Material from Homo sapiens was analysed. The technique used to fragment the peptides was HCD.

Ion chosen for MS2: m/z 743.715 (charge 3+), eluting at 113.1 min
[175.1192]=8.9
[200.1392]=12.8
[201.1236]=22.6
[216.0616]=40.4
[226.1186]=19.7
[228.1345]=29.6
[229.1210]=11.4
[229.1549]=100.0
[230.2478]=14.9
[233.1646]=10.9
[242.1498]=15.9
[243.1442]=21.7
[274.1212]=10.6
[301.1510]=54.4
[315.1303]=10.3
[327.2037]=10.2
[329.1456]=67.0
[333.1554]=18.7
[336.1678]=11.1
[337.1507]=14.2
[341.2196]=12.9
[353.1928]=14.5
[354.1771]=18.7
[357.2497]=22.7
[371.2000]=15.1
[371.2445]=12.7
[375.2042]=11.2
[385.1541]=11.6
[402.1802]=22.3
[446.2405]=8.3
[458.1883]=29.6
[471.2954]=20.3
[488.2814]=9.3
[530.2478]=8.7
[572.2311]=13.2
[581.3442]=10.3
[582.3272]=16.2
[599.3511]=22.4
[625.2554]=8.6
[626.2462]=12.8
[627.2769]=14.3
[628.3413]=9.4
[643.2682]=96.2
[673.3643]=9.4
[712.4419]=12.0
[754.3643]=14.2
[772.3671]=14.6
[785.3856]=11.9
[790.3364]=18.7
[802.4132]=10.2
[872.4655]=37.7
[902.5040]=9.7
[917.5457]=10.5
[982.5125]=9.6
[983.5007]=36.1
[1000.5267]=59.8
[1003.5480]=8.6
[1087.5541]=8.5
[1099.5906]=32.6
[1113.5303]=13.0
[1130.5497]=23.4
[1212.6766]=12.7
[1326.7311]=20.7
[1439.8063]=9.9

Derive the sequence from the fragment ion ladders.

The neutral mass is 2228.123 Da for the 3+ precursor at m/z 743.715.

y ions, from the C-terminus, starting at water plus a proton (19.018):
y2 229.1549: +210.1371 = a gap, perhaps L/I + P
y3 357.2497: +128.0948 = K
y4 471.2954: +114.0457 = N
y5 599.3511: +128.0557 = Q
y6 712.4419: +113.0908 = L/I
y7 872.4655: +160.0236 = C(+57.02)
y8 1000.5267: +128.0612 = Q
y9 1099.5906: +99.0639 = V
y10 1212.6766: +113.0860 = L/I
y11 1326.7311: +114.0545 = N
y12 1439.8063: +113.0752 = L/I
Subtracting the last y ion from MH+: 789.32 = an unassigned stretch

b series from the N-terminal end, starting value H+ (1.007):
b 216.0616: +215.0543 = an unassigned stretch
b 329.1456: +113.0840 = L/I
b 458.1883: +129.0427 = E
b 572.2311: +114.0428 = N
b 643.2682: +71.0371 = A
b 790.3364: +147.0682 = F
b 1130.5497: +340.2133 = an unassigned stretch

These singly charged ions give only part of the sequence: <215.0543>LENAFLNLVQC(cam)LQNK<210.1371>. Any L could be I.

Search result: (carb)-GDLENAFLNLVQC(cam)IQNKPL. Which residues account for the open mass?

215.0543 = (carb)-GD (calculated 215.054)
210.1371 = PL (calculated 210.137)
Whole peptide: calculated 2228.126 Da, measured 2228.123.

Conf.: confident
Marked peaks:
229.1549: y2
357.2497: y3
471.2954: y4
599.3511: y5
712.4419: y6
872.4655: y7
1000.5267: y8
1099.5906: y9
1212.6766: y10
1326.7311: y11
1439.8063: y12
216.0616: b2
329.1456: b3
458.1883: b4
572.2311: b5
643.2682: b6
790.3364: b7
1130.5497: b10
582.3272: y5-NH3
983.5007: y8-NH3
625.2554: b6-H2O
626.2462: b6-NH3
1113.5303: b10-NH3
301.1510: a3
200.1392: int. LN-CO
228.1345: int. LN
242.1498: int. IQ
243.1442: int. NK
274.1212: int. C(cam)I
315.1303: int. ENA
327.2037: int. NLV
333.1554: int. NAF
341.2196: int. LNL
375.2042: int. FLN
402.1802: int. QC(cam)I
446.2405: int. NAFL